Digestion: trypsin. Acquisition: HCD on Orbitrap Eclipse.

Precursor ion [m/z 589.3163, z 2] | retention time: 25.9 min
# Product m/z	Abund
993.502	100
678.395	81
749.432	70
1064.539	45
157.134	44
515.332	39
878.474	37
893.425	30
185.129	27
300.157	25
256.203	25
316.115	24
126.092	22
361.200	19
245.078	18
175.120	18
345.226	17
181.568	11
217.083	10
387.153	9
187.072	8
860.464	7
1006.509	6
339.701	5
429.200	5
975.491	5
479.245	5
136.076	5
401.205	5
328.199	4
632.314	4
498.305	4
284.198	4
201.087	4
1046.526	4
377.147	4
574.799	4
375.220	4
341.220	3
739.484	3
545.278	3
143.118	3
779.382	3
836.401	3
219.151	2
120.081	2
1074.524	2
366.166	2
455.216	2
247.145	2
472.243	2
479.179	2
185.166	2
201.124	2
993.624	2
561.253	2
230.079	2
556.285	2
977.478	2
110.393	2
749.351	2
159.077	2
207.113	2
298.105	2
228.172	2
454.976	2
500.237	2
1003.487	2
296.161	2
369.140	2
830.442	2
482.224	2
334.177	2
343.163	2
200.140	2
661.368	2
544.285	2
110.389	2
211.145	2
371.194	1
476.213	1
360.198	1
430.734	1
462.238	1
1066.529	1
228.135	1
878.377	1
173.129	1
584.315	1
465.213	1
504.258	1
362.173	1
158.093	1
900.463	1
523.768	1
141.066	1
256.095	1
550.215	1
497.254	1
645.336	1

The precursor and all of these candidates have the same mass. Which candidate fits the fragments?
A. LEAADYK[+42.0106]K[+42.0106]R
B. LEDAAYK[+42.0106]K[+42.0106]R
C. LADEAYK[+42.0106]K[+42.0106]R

C: LADEAYK[+42.0106]K[+42.0106]R. Series b and y, matched ions: 7 for A, 10 for B and 15 for C.

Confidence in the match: 90%
Fragment matches:
175.12,y1 +R
345.23,y2 +K[+42.0106]
515.33,y3 +K[+42.0106]
678.40,y4 +Y
339.70,y4++
749.43,y5 +A
375.22,y5++
878.47,y6 +E
993.50,y7 +D
497.25,y7++
1064.54,y8 +A
185.13,b2 +LA
300.16,b3 +D
429.20,b4 +E
500.24,b5 +A
158.09,y1-NH3
328.20,y2-NH3
498.31,y3-NH3
661.37,y4-NH3
860.46,y6-H2O
430.73,y6-H2O++
975.49,y7-H2O
1046.53,y8-H2O
523.77,y8-H2O++
482.22,b5-H2O
157.13,a2
401.21,a4
472.24,a5
159.08,internal AD-CO
187.07,internal AD
201.09,internal EA
217.08,internal DE-CO
245.08,internal DE
298.11,internal ADE-H2O
316.12,internal ADE
334.18,internal YK[+42.0106]
341.22,internal K[+42.0106]K[+42.0106]
387.15,internal ADEA
479.18,internal DEAY
126.09,immonium K(ac)-NH3
136.08,immonium Y
143.12,immonium K(ac)